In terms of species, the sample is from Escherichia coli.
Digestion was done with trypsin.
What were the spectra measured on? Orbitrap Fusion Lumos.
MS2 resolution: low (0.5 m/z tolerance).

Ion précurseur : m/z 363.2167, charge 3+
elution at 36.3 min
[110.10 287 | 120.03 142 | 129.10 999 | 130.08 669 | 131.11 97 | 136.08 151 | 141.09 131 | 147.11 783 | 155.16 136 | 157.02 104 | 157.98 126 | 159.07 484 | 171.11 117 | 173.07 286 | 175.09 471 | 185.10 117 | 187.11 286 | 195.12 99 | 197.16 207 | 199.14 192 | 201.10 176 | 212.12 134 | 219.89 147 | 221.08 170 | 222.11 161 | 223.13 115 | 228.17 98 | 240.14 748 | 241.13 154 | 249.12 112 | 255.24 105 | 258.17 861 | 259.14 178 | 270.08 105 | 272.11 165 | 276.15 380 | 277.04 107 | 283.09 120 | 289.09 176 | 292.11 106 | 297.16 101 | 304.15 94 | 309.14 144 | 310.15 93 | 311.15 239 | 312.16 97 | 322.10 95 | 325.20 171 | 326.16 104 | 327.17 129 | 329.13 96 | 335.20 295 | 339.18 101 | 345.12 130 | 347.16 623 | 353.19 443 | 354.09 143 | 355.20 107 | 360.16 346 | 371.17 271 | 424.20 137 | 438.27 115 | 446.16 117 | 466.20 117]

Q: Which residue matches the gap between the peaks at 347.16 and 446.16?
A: Spacing 99.00 -> valine (V), residue mass 99.07.

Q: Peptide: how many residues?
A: 10 amino acid residues.

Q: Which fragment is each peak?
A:
| m/z | ion |
|---|---|
| 129.10 | y(1)-H2O |
| 147.11 | y(1) |
| 240.14 | b(2)-H2O |
| 258.17 | b(2) |
| 276.15 | y(2) |
| 347.16 | y(3) |
| 353.19 | b(3)-H2O |
| 354.09 | b(3)-H2O iso1 |
| 371.17 | b(3) or b(7)²⁺ |
| 446.16 | y(4) |

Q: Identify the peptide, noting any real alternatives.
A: EKIIASVAEK
Chance of being right: 99%

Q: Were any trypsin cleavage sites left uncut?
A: The number of missed sites is 1: after K2.